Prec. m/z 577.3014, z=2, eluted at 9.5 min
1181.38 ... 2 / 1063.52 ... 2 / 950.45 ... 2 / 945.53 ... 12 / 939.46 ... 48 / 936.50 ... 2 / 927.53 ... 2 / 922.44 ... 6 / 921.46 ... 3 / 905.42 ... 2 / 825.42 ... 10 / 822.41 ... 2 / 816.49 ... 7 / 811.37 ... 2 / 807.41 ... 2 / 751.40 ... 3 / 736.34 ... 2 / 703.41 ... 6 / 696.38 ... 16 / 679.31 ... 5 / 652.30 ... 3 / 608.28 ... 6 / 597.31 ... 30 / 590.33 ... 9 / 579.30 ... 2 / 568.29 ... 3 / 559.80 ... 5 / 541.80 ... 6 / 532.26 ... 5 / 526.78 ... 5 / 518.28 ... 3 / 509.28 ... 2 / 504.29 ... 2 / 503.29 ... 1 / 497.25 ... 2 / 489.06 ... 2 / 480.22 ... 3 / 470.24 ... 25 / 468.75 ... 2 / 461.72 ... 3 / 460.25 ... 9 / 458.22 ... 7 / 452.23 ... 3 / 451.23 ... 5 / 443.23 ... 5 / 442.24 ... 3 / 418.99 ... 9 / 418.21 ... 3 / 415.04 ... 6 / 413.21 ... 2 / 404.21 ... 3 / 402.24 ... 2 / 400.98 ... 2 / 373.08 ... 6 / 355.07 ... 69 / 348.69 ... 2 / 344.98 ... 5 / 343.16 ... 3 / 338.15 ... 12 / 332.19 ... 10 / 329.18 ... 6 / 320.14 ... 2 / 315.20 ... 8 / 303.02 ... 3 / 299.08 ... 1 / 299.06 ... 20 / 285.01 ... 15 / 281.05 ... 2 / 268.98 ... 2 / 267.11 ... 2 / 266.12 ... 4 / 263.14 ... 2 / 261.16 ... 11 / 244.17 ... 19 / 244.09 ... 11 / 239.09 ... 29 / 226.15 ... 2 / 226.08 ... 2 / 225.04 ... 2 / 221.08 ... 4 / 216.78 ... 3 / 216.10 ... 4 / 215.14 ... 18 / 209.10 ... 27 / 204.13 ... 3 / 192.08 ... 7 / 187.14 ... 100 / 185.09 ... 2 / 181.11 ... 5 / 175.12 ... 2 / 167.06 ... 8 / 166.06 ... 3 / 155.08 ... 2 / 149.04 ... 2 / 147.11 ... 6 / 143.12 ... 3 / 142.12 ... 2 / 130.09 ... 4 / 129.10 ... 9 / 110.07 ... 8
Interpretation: TINEVHQAGGK
Match probability: 0.99
Mods: none; Mass error: -0.4 ppm; Bond coverage: 10 of 10; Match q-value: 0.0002; Protein: Saccharopine dehydrogenase (A0A0F7SZ29); Residues: 447-457; Organism: Phaffia rhodozyma; Precursor neutral mass: 1152.588 Da; Residues whose order the peaks leave open: none
Marked peaks: {"110.07": "immonium H", "129.10": "y1-H2O+", "130.09": "y1-NH3+", "147.11": "y1+", "187.14": "a2+", "204.13": "y2+", "215.14": "b2+", "216.10": "int(NE-CO)", "226.08": "int(NE-H2O)", "244.09": "int(NE)", "261.16": "y3+", "266.12": "int(HQ)", "329.18": "b3+", "332.19": "y4+", "343.16": "int(NEV)", "348.69": "y7++", "404.21": "y8-H2O++", "413.21": "y8++", "443.23": "y5-NH3+", "458.22": "b4+", "460.25": "y5+", "461.72": "y9-NH3++", "470.24": "y9++", "480.22": "int(NEVH)", "526.78": "y10++", "568.29": "p-H2O++", "597.31": "y6+", "696.38": "y7+", "807.41": "y8-H2O+", "822.41": "b7+", "825.42": "y8+", "921.46": "y9-H2O+", "922.44": "y9-NH3+", "939.46": "y9+"}

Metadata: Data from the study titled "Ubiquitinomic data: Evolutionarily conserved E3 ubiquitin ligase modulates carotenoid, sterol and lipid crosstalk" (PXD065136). This one is from Phaffia rhodozyma. Recorded for this sample: strain: CBS 6938; genotype: wild type; material: cells; time: 12 h culture; extract: K-ε-GG ubiquitin remnant peptide enrichment. Proteins were cut into peptides with trypsin. For these measurements the instrument was Q Exactive HF-X and fragmentation was done by HCD.